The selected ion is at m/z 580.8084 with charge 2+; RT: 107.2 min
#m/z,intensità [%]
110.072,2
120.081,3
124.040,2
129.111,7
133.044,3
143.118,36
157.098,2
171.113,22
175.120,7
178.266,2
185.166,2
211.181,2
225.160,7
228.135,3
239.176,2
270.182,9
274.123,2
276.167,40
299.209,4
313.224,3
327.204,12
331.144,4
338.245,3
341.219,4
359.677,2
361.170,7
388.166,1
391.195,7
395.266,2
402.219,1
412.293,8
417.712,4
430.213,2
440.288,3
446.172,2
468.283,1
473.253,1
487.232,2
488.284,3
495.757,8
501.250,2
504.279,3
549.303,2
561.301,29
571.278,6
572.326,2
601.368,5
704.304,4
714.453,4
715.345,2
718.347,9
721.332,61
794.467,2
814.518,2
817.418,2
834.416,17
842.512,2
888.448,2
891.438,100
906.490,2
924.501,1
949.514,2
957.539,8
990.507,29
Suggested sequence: GIVGLC(+57.02)GIDTR
How sure: 0.99
PTMs: carbamidomethylation on C6; Precursor mass error: +0.3 ppm; Bond coverage: 9 of 10; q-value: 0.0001; Protein's organism: Rhizobium etli
Identified fragments: imm C(cam) = 133.044; a2 = 143.118; internal-VG = 157.098; b2 = 171.113; y1 = 175.120; b3 = 270.182; internal-LC(+57.02) = 274.123; y2 = 276.167; a4 = 299.209; b4 = 327.204; internal-GLC(+57.02) = 331.144; y6^2+ = 361.170; internal-GLC(+57.02)G = 388.166; y3 = 391.195; a5 = 412.293; y7^2+ = 417.712; internal-VGLC(+57.02) = 430.213; b5 = 440.288; internal-C(+57.02)GID = 446.172; y9^2+ = 495.757; y4 = 504.279; y5 = 561.301; y6-17 = 704.304; y6 = 721.332; y7 = 834.416; y8 = 891.438; y9 = 990.507

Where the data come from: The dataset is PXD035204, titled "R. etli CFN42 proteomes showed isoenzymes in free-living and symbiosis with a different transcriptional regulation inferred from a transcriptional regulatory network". Species sampled: Rhizobium etli CFN 42. Experimental condition: strain: CFN42; material: free-living cells; setting: free-living culture; time: 6 h growth; medium: minimal medium with ammonium chloride and succinate. Digested with trypsin. Acquisition: HCD on LTQ.